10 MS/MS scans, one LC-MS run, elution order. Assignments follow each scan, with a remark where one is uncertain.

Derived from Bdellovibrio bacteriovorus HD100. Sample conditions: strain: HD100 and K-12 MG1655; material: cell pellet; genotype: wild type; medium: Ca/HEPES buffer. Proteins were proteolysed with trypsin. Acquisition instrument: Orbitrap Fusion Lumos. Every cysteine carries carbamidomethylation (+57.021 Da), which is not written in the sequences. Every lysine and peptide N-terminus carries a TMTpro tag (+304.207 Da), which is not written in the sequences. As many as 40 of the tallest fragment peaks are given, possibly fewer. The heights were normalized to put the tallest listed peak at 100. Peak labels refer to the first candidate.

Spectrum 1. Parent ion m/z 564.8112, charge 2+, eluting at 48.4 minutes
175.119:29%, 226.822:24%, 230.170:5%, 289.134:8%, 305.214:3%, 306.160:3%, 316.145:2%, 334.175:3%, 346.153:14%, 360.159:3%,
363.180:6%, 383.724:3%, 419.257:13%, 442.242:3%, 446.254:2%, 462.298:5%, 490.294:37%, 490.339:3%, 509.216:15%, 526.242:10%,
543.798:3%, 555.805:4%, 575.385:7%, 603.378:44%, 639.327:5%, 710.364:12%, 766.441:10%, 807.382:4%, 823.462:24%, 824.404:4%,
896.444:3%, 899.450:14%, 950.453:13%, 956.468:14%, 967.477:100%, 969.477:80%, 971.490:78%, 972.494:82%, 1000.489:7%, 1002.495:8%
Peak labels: 175.119 -> y1, 289.134 -> y2-17, 305.214 -> intact tag, 306.160 -> y2, 334.175 -> internal IYG, 346.153 -> y3-17, 363.180 -> y3, 419.257 -> b1, 462.298 -> a2, 490.294 -> b2, 509.216 -> y4-17, 526.242 -> y4, 555.805 -> precursor-18(2+), 575.385 -> a3, 603.378 -> b3, 639.327 -> y5, 710.364 -> y6, 766.441 -> b4, 823.462 -> b5
Suggested sequence: NAIYGMR, probability 0.99
Protein's organism: Bdellovibrio bacteriovorus
Order not fixed by the main ion series: none

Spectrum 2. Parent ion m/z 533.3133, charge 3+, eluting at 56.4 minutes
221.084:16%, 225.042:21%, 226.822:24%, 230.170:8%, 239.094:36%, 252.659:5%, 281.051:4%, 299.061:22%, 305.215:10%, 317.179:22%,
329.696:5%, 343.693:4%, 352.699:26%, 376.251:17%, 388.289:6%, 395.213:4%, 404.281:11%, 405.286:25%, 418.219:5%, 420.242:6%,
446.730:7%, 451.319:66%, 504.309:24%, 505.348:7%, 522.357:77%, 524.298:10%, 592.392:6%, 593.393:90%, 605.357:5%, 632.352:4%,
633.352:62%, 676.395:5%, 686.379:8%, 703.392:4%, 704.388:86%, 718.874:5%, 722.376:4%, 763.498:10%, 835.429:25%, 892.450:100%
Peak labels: 305.215 -> intact tag, 376.251 -> b1, 451.319 -> y1, 504.309 -> b2, 522.357 -> y2, 593.393 -> y3, 605.357 -> a3, 633.352 -> b3, 676.395 -> a4, 686.379 -> b4-18, 704.388 -> b4, 763.498 -> y5, 835.429 -> b5, 892.450 -> b6
Suggested sequence: AQEAMGIAAK, probability 0.99
Protein's organism: Bdellovibrio bacteriovorus
Order not fixed by the main ion series: none

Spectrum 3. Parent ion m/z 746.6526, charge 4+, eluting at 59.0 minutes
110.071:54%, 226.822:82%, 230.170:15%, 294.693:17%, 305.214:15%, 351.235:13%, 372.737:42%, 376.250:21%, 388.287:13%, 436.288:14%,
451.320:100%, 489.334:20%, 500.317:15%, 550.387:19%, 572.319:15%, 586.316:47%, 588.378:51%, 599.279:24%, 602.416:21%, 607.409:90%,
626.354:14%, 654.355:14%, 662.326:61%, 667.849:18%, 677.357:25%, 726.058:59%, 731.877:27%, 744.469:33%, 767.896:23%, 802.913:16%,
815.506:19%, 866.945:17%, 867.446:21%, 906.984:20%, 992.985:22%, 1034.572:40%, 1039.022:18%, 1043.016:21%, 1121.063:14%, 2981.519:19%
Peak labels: 110.071 -> Imm-H, 305.214 -> intact tag, 372.737 -> y4(2+), 376.250 -> b1, 451.320 -> y1, 489.334 -> b2, 500.317 -> y7(2+), 550.387 -> y2, 586.316 -> b8(2+), 602.416 -> b3, 607.409 -> y3, 626.354 -> y9(2+), 662.326 -> b15(3+), 667.849 -> b9(2+), 731.877 -> b10(2+), 744.469 -> y4, 802.913 -> b12(2+), 815.506 -> y5, 866.945 -> b13(2+), 867.446 -> b13(2+) 13C, 906.984 -> y14(2+), 992.985 -> b15(2+), 1034.572 -> b7
Suggested sequence: ALLESSEHYQAAQHDLAAHGVK, probability 0.99
Protein's organism: Bdellovibrio bacteriovorus
Order not fixed by the main ion series: E4-E7, H14-D15, L16-A17

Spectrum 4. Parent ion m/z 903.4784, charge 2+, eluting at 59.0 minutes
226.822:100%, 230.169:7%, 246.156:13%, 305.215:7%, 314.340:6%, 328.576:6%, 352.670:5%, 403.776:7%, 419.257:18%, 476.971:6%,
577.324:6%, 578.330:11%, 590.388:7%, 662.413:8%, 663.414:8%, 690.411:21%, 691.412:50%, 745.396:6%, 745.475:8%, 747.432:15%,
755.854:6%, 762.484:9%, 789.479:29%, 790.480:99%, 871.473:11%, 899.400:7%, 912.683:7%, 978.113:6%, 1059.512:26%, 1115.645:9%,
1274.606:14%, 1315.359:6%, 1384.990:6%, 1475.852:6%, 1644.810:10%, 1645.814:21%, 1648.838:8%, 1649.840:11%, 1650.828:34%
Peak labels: 246.156 -> y2, 305.215 -> intact tag, 419.257 -> b1, 747.432 -> b4, 1059.512 -> y10, 1115.645 -> b8, 1274.606 -> y12
Suggested sequence: NITNPTVALGCDAR, probability 0.90
Protein's organism: Bdellovibrio bacteriovorus
Order not fixed by the main ion series: T3-N4, P5-A8, L9-D12, A13-R14

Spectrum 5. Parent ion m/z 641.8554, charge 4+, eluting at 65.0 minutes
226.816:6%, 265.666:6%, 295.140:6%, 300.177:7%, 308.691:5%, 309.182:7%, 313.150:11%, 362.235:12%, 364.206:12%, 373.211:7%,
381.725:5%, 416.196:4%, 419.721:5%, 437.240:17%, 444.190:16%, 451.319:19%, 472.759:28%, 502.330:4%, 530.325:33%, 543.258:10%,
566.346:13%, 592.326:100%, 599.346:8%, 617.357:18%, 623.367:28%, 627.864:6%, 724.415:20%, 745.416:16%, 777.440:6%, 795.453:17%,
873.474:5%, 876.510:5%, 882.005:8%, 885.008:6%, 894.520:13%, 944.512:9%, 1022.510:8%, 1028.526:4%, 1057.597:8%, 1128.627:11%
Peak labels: 295.140 -> internal PTN-18, 313.150 -> internal PTN, 362.235 -> b1, 444.190 -> internal PTNM, 451.319 -> y1, 502.330 -> a3, 530.325 -> b3, 543.258 -> internal PTNMV, 566.346 -> y2, 599.346 -> b4-18, 617.357 -> b4, 623.367 -> y3, 724.415 -> y4, 745.416 -> b5, 777.440 -> y5-18, 795.453 -> y5, 873.474 -> b6, 876.510 -> y6-18, 894.520 -> y6, 944.512 -> b7, 1057.597 -> b8, 1128.627 -> b9
Suggested sequence: GPASQQAIAPTNMVVATGDK, probability 0.99
Protein's organism: Bdellovibrio bacteriovorus
Order not fixed by the main ion series: P2-A3, P10-V14

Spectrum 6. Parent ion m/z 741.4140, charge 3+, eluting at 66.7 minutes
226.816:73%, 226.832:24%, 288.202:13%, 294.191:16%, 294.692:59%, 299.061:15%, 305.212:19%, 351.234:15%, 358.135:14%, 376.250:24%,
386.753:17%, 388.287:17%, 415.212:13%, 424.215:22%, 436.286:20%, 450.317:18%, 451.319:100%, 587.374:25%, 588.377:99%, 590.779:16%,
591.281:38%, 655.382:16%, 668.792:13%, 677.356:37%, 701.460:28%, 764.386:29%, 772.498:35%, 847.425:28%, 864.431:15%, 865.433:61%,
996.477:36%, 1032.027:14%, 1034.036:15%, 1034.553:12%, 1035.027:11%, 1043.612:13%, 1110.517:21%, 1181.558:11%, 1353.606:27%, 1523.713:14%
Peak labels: 305.212 -> intact tag, 451.319 -> y1, 655.382 -> b7(2+)
Suggested sequence: KGSDALEMMEAK, probability 0.60; alternatively other, probability 0.40
Probable second peptide in the scan: AWDSTMNAGDVALHK [z=3] - 588.377 -> y2, 677.356 -> b3, 701.460 -> y3, 764.386 -> b4, 772.498 -> y4, 865.433 -> b5, 996.477 -> b6, 1043.612 -> y7, 1110.517 -> b7, 1181.558 -> b8, 1353.606 -> b10, 1523.713 -> b12

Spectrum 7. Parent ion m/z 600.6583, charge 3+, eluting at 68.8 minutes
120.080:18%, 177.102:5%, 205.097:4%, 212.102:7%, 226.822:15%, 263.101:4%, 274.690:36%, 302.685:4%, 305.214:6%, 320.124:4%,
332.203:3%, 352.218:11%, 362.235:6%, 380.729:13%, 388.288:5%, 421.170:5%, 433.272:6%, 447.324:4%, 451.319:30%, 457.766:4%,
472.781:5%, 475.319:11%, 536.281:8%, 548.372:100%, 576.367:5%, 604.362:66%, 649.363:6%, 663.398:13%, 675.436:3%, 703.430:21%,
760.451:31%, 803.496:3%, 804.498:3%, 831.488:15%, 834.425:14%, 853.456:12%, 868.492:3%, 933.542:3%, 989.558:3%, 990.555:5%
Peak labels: 120.080 -> Imm-F, 305.214 -> intact tag, 433.272 -> b1, 536.281 -> y4, 649.363 -> y5, 834.425 -> b5, 853.456 -> y7
Suggested sequence: QTNADIGFIYTPR, probability 0.90
Protein's organism: Bdellovibrio bacteriovorus
Order not fixed by the main ion series: T2-D5, G7-F8, Y10-R13
Probable second peptide in the scan: GLEVGATGFDPK [z=3] - 451.319 -> y1, 475.319 -> b2, 548.372 -> y2, 604.362 -> b3, 663.398 -> y3, 703.430 -> b4, 760.451 -> b5, 831.488 -> b6, 989.558 -> b8

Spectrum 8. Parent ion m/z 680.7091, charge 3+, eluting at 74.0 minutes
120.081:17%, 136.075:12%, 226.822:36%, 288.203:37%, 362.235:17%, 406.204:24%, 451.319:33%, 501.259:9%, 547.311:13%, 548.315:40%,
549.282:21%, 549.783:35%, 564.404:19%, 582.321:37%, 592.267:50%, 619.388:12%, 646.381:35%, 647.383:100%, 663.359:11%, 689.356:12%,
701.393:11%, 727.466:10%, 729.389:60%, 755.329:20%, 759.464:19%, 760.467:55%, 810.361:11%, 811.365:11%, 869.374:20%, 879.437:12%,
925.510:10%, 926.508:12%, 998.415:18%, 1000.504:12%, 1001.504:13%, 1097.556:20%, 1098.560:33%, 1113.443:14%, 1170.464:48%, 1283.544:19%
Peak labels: 120.081 -> Imm-F, 136.075 -> Imm-Y, 451.319 -> y1, 564.404 -> y2, 663.359 -> b3, 727.466 -> y3, 879.437 -> b5
Suggested sequence: TQETDTVSFYLK, probability 0.90
Protein's organism: Bdellovibrio bacteriovorus
Order not fixed by the main ion series: T1-E3, T4-D5, T6-F9
Probable second peptide in the scan: GWVIIGDENYGEGSSR [z=3] - 406.204 -> y4, 548.315 -> b2, 592.267 -> y6, 647.383 -> b3, 755.329 -> y7, 760.467 -> b4, 869.374 -> y8, 998.415 -> y9, 1113.443 -> y10, 1170.464 -> y11, 1283.544 -> y12

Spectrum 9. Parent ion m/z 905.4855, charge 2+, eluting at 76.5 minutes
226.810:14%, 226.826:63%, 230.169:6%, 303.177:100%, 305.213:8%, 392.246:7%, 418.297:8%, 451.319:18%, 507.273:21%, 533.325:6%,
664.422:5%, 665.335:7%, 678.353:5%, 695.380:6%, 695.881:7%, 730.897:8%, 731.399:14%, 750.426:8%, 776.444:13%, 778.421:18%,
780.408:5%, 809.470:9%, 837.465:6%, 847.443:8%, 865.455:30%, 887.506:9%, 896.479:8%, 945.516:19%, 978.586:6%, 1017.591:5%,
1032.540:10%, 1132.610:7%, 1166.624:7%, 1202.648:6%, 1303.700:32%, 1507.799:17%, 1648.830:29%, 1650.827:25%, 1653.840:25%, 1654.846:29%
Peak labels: 303.177 -> y2, 305.213 -> intact tag, 392.246 -> b1, 507.273 -> b2, 665.335 -> b4, 678.353 -> y5, 750.426 -> a5, 778.421 -> b5, 837.465 -> a6, 847.443 -> b6-18, 865.455 -> b6, 896.479 -> precursor-18(2+), 945.516 -> y8, 1032.540 -> y9, 1132.610 -> b9, 1202.648 -> y11, 1303.700 -> y12, 1507.799 -> b12
Suggested sequence: SDTGLSPGLFLDQR, probability 0.99
Protein's organism: Bdellovibrio bacteriovorus
Order not fixed by the main ion series: P7-L9, F10-D12, Q13-R14

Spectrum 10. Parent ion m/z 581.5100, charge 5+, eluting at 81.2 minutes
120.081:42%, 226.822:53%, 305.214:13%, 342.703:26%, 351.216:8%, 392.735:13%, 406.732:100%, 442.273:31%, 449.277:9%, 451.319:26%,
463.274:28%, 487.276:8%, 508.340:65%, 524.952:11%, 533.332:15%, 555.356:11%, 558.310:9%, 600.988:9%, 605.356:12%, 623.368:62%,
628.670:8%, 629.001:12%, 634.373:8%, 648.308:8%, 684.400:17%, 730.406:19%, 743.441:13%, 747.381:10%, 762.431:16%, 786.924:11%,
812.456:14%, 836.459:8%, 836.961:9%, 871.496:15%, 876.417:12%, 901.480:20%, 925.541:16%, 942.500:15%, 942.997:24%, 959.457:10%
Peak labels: 120.081 -> Imm-F, 305.214 -> intact tag, 342.703 -> b3(2+), 406.732 -> b4(2+), 442.273 -> b1, 451.319 -> y1, 463.274 -> b5(2+), 508.340 -> y2, 524.952 -> b11(3+), 555.356 -> b2, 600.988 -> b13(3+), 605.356 -> y3-18, 623.368 -> y3, 648.308 -> internal PDLAHN, 684.400 -> b3, 786.924 -> b11(2+), 812.456 -> b4, 836.459 -> b12(2+), 836.961 -> b12(2+) 13C, 925.541 -> b5, 942.500 -> b14-18(2+), 942.997 -> b14-17(2+)
Suggested sequence: HLEQLPDLAHNVETFTMDGK, probability 0.98
Protein's organism: Bdellovibrio bacteriovorus
Order not fixed by the main ion series: P6-N11, T14-M17